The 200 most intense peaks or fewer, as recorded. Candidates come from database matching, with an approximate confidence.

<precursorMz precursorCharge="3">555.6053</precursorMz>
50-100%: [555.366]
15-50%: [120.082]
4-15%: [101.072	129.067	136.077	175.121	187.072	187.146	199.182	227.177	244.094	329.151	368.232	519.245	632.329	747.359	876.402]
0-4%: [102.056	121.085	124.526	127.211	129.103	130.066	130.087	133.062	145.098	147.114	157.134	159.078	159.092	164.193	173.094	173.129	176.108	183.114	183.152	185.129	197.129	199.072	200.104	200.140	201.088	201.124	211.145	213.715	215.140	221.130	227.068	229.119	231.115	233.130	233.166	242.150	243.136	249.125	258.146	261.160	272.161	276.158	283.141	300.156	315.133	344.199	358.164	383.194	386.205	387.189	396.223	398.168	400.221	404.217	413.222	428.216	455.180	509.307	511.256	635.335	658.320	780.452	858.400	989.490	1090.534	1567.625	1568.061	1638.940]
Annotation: 101.07 [a2], 102.06 [E immonium], 120.08 [F immonium], 121.09 [F immonium iso1], 129.07 [b2], 129.10 [y1-H2O], 130.09 [y1-NH3], 147.11 [y1], 157.13 [internal AL-CO], 159.08 [internal AD-CO], 185.13 [internal AL], 187.07 [internal AD], 187.15 [internal TL-CO], 197.13 [internal TL-H2O], 201.12 [internal DI-CO], 215.14 [internal TL], 221.13 [internal FT-CO], 229.12 [internal DI], 231.12 [internal FT-H2O], 233.17 [internal LF-CO], 243.14 [internal LE], 244.09 [b3], 249.13 [internal FT], 258.15 [y2-H2O], 261.16 [internal LF], 276.16 [y2], 300.16 [internal DAL], 315.13 [b4], 358.16 [internal LED], 386.21 [y3-H2O], 387.19 [y3-NH3], 400.22 [a5], 404.22 [y3], 428.22 [b5], 519.25 [y4], 632.33 [y5], 658.32 [b7-H2O], 747.36 [y6], 876.40 [y7], 989.49 [y8], 1090.53 [y9]
Call: GADALFTLEDIDQEK
Conf.: 0.99
Mods: none | Chemical formula: C72H113N17O28 | Monoisotopic mass: 1663.7941 Da | Error: -0.0 ppm | Matched intensity: 48% | Bonds covered: 13 of 14 | From protein: Uncharacterized sugar kinase YdjE (ydjE, O34768) | Location: 110-124 | Neutral mass: 1663.794 Da | Order not shown by the fragments: G1-A2

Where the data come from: This sample is of Bacillus subtilis subsp. subtilis str. 168 origin. Recorded for this sample: strain: 168. Digestion protease: trypsin. Acquired on Q Exactive.